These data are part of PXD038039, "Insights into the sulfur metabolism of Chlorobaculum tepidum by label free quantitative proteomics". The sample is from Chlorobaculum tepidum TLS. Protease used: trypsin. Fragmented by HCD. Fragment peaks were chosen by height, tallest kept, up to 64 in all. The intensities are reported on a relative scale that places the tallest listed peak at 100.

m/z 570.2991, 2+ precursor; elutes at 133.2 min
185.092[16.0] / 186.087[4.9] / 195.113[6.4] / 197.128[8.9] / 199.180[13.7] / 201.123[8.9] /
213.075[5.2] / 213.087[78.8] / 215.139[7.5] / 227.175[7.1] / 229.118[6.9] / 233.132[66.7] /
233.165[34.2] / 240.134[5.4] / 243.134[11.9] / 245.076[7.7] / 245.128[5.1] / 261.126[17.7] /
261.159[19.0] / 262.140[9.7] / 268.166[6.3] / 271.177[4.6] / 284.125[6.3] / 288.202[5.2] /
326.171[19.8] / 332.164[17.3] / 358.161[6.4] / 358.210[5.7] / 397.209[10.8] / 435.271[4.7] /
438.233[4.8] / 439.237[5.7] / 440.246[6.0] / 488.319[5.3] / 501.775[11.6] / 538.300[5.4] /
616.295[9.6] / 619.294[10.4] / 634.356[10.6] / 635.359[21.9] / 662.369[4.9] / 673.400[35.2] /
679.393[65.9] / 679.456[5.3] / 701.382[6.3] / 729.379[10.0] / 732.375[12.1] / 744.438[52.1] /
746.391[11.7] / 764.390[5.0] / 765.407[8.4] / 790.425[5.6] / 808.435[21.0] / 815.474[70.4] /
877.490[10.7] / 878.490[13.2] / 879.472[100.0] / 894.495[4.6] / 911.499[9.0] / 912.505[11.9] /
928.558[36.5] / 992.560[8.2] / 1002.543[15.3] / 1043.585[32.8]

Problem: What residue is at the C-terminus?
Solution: Arginine (R).

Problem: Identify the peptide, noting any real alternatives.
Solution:
#1 M[Oxidation]IAEPFLFR, probability 98%

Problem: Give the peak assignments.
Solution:
435.271  y(3)+
679.393  y(5)+
808.435  y(6)+
879.472  y(7)+
992.560  y(8)+
261.126  b(2)+
332.164  b(3)+
662.369  y(5)-NH3+
790.425  y(6)-H2O+
197.128  b(2)-CH4SO+
268.166  b(3)-CH4SO+
397.209  b(4)-CH4SO+
233.132  a(2)+
538.300  parent-CH4SO++
358.210  int(PFL)
Looks chimeric with: KVEDSGIVFIDEIDK/3 at m/z 569.63, with y(2)+ 262.140, b(6)+ 616.295, y(5)+ 619.294, b(7)+ 729.379, y(6)+ 732.375